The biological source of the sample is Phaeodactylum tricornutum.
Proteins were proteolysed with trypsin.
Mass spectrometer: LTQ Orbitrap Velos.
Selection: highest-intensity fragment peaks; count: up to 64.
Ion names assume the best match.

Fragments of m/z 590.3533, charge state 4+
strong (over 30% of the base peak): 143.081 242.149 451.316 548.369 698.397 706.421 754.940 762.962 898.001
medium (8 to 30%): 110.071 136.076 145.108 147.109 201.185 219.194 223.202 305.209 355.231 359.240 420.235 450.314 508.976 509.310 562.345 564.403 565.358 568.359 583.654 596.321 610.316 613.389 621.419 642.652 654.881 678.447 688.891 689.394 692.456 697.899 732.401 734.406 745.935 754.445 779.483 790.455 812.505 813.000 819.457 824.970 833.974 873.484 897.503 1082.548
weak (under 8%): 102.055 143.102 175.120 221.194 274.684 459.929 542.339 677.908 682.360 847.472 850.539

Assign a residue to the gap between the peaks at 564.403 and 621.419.
The residue mass of glycine (G) is 57.021, which matches the gap of 57.016.

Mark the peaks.
451.32 [y1 +K[+304.2054]] | 564.40 [y2 +I] | 621.42 [y3 +G] | 692.46 [y4 +A] | 779.48 [y5 +S] | 654.88 [b6++] | 698.40 [b7++ +S] | 754.94 [b8++ +I] | 790.46 [b9++ +A] | 833.97 [b10++ +S] | 898.00 [b12++ +AG] | 689.39 [b7-H2O++] | 745.94 [b8-H2O++] | 824.97 [b10-H2O++] | 242.15 [AGI internal] | 102.06 [imm(E)] | 305.21 [intact tag]

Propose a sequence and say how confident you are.
[+304.2054]-VLK[+304.2054]DEDSIASAGIK[+304.2054]
Certainty: confident

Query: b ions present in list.
b6, b7, b8, b9, b10 and b12.

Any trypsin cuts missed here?
Missed after K3; count 1.

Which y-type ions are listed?
y1, y2, y3, y4 and y5.

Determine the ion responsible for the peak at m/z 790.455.
m/z: 790.455 | Ion: b9++ | Description: the first 9 residues (VLKDEDSIA), charge 2+